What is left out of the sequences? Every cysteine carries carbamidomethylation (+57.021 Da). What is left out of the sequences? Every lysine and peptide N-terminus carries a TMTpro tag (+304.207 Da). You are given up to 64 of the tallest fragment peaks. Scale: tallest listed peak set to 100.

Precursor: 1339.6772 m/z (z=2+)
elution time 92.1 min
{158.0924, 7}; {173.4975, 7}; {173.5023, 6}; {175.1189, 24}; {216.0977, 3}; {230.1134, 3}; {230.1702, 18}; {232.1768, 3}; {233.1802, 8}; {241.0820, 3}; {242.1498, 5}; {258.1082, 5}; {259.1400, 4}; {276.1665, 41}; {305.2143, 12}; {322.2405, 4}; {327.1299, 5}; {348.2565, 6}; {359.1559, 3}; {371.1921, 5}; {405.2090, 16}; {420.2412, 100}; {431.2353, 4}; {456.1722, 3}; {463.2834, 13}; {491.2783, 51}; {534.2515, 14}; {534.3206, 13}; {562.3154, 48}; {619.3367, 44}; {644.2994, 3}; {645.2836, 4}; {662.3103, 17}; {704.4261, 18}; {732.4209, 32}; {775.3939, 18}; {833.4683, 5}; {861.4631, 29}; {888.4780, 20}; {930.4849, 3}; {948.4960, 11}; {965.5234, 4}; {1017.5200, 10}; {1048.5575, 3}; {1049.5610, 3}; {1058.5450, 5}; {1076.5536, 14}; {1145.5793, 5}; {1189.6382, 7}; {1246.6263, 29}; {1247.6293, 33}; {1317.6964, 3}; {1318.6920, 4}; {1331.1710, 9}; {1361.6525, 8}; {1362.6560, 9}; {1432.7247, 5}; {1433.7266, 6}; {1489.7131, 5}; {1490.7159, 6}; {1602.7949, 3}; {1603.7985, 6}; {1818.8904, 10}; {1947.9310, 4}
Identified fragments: 158.0924 is y_1-NH3, 175.1189 is y_1, 216.0977 is int(SQ), 230.1134 is int(TQ), 242.1498 is int(QL), 258.1082 is int(QE), 259.1400 is y_2-NH3, 276.1665 is y_2, 305.2143 is cleaved tag, 359.1559 is int(TQE), 371.1921 is int(QEL), 405.2090 is y_3, 420.2412 is b_1, 463.2834 is a_2, 491.2783 is b_2, 534.2515 is y_4, 534.3206 is a_3, 562.3154 is b_3, 619.3367 is b_4, 644.2994 is y_5-H2O, 645.2836 is y_5-NH3, 662.3103 is y_5, 704.4261 is a_5, 732.4209 is b_5, 775.3939 is y_6, 833.4683 is a_6, 861.4631 is b_6, 888.4780 is y_7, 930.4849 is b_7-H2O, 948.4960 is b_7, 1017.5200 is y_8, 1048.5575 is a_8, 1049.5610 is a_8 13C, 1058.5450 is b_8-H2O, 1076.5536 is b_8, 1145.5793 is y_9, 1189.6382 is b_9, 1246.6263 is y_10, 1247.6293 is y_10 13C, 1317.6964 is b_10, 1318.6920 is b_10 13C, 1331.1710 is prec-NH3 2+, 1361.6525 is y_11, 1362.6560 is y_11 13C, 1432.7247 is b_11, 1433.7266 is b_11 13C, 1489.7131 is y_12, 1490.7159 is y_12 13C, 1602.7949 is y_13, 1603.7985 is y_13 13C
Proposed peptides:
1. DAAGLESQLQDTQELLQEETR	secure
Mods: only the fixed ones | Theoretical neutral mass: 2677.3367 Da | Explained intensity: 90% | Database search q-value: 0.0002 | From protein: Myosin-10 (Myh10, Q9JLT0) | Protein positions: 1309-1329 | Taxon: Rattus norvegicus | Neutral mass: 2677.340 Da

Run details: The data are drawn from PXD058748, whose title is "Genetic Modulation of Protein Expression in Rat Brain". The sample analysed here came from Rattus norvegicus. Recorded for this sample: material: whole brain. Proteins were cut into peptides with trypsin. MS/MS on Orbitrap Fusion, fragmentation by HCD.